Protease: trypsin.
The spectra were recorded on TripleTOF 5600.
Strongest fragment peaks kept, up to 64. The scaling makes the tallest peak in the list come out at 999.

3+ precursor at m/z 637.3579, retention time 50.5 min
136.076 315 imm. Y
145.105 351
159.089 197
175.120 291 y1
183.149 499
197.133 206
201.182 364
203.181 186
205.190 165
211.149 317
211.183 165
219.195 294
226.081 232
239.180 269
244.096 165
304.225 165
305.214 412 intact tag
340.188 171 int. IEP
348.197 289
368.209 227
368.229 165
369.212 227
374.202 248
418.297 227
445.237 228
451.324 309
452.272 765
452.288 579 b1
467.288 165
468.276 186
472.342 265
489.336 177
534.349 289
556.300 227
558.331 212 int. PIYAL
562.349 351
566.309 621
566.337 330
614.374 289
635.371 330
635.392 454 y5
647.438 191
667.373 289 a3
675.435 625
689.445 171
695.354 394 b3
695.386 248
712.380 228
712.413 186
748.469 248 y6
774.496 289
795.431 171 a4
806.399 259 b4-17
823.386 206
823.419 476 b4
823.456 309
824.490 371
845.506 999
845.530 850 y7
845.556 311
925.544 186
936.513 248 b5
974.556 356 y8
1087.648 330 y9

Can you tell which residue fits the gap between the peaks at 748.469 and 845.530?
Observed 97.061, residue mass 97.053, matched to proline (P).

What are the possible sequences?
(+304.21)-FNEQIEPIYALLR [0.99]

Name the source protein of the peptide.
HTH TFE/IIEalpha-type domain-containing protein (GTF2E1, A0ABI7YLK6), residues 180 to 192.

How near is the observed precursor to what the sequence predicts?
The calculated m/z comes out at 637.3611, for an error of -5.1 ppm.

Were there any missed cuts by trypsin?
Zero missed sites.

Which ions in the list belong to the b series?
b1, b3, b4 and b5.